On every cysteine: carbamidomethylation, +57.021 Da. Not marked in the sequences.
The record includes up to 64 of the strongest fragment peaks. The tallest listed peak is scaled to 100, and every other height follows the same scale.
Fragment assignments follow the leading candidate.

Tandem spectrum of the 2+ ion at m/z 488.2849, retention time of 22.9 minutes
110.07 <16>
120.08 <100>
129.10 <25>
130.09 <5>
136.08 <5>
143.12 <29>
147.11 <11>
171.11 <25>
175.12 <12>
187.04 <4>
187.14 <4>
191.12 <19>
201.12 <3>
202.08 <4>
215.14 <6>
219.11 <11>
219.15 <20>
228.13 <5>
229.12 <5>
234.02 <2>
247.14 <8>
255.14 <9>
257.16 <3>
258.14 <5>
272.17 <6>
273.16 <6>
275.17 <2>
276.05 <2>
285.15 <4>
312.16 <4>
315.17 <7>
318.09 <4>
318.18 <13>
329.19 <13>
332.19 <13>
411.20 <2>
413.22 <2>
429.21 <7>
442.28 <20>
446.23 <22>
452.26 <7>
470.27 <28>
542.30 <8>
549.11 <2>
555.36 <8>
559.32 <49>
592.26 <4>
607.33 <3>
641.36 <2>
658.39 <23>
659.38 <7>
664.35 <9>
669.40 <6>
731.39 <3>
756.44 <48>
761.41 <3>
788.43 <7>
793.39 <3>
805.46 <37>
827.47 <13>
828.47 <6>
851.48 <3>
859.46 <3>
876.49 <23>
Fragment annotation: 147.11 (y1) | 275.17 (y2) | 332.19 (y3) | 446.23 (y4) | 559.32 (y5) | 658.39 (y6) | 805.46 (y7) | 876.49 (y8) | 171.11 (b2) | 318.18 (b3) | 129.10 (y1-H2O) | 130.09 (y1-NH3) | 257.16 (y2-H2O) | 258.14 (y2-NH3) | 315.17 (y3-NH3) | 429.21 (y4-NH3) | 641.36 (y6-NH3) | 788.43 (y7-NH3) | 859.46 (y8-NH3) | 143.12 (a2) | 191.12 (internal AF-CO) | 219.11 (internal AF) | 219.15 (internal FV-CO) | 228.13 (internal LN) | 247.14 (internal FV) | 285.15 (internal LNG) | 120.08 (Imm-F)
Rank 1: VAFVLNGQK
Confidence: secure, 99%
Calculated mass: 974.5549 Da; Mass error: +0.3 ppm; Matched intensity: 62%; Backbone bonds with an ion: 8 of 8; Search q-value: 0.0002; Taxon: Apis mellifera

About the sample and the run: Species sampled: Apis mellifera. The digesting enzyme was trypsin. The measurements were made on Q Exactive.